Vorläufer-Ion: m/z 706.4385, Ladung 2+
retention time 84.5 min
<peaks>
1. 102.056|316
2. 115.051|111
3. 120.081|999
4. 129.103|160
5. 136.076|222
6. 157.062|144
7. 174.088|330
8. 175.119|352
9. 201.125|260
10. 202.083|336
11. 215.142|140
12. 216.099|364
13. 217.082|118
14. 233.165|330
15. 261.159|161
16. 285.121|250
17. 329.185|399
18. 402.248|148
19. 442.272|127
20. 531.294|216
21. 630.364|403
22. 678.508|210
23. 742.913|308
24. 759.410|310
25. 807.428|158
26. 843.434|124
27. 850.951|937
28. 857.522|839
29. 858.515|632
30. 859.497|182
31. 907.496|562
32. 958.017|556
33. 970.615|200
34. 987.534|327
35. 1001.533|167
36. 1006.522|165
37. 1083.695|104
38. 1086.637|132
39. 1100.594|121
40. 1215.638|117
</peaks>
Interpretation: SQLLLPPLVLYR - likely
Interpreted peaks: imm Y = 136.076; y1 = 175.119; b2 = 216.099; b3 = 329.185; b4 = 442.272; y7 = 857.522; y8 = 970.615; y9 = 1083.695

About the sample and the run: The sample was taken from Saccharomyces cerevisiae. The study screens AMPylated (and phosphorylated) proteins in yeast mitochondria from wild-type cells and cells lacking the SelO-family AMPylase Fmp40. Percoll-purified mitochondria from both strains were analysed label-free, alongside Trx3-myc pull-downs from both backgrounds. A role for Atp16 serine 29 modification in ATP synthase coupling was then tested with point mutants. Sample conditions: material: mitochondria; genotype: fmp40 deletion; method: Orbitrap Exploris 480, DDA positive mode. The peptides result from digestion with trypsin. Ions fragmented via HCD.